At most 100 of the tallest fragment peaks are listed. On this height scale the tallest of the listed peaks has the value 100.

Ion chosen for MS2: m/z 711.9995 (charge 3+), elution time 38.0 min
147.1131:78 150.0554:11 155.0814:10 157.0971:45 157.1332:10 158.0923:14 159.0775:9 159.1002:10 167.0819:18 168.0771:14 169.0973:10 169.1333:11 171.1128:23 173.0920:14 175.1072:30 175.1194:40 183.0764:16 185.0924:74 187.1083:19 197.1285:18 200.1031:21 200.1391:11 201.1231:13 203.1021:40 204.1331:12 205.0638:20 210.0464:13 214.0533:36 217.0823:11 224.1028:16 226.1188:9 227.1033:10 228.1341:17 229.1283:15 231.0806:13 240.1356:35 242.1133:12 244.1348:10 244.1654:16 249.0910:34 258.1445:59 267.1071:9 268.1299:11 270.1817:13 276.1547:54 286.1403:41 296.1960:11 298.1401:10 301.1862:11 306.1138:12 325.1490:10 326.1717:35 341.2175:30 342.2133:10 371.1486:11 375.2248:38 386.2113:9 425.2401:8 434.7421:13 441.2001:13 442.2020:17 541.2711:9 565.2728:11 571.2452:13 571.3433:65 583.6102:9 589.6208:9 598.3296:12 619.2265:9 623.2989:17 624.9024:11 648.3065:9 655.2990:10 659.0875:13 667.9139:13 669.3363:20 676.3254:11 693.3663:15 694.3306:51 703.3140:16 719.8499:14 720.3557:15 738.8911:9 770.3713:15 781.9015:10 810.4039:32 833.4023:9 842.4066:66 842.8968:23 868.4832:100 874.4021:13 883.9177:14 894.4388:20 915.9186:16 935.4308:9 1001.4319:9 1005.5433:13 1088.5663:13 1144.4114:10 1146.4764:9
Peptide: TTTM(+15.99)GSTTANM(+15.99)HPAEPVVEK
Confidence in the match: confident, 99%
Modified residues: oxidation on M4 and oxidation on M11
Molecular formula: C87H144N24O34S2
Monoisotopic mass: 2132.9718 Da
Precursor error: +2.3 ppm
Intensity explained: 45%
Bond coverage: 13 of 19
Source protein: Uncharacterized protein (CELE_K08F4.5, Q21354)
Protein positions: 49-68
Species: Caenorhabditis elegans
Observed mass: 2132.977 Da
Order not shown by the fragments: G5-S6, A9-M11, A14-E15, P16-V17
Fragment annotation: y8 868.4832, y1 147.1131, b2-18 185.0924, y16(2+) 842.4066, y5 571.3433, y2-18 258.1445, y2 276.1547, b3-18 286.1403, b2 203.1021, y3 375.2248, EPV internal 326.1717, y16-64(2+) 810.4039, a2 175.1072, y12(2+) 669.3363, y17(2+) 915.9186, y14(2+) 770.3713, y13(2+) isotope 720.3557, y17-64(2+) 883.9177, y13(2+) 719.8499, y9 1005.5433, y8(2+) 434.7421, y10-64 1088.5663, TM(+15.99)G internal 306.1138, PVV internal 296.1960, PAE internal 298.1401, y16-18(2+) 833.4023, y7(2+) 386.2113, EPVV internal 425.2401

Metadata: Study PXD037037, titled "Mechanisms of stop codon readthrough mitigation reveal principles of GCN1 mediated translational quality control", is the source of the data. Organisms in this study: Caenorhabditis elegans and Homo sapiens. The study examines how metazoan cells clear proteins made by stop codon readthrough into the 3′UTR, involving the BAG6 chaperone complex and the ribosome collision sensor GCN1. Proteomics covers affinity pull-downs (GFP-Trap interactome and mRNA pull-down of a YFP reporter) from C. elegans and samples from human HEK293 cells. Digest: trypsin. Instrument: Q Exactive HF (fragmentation by HCD).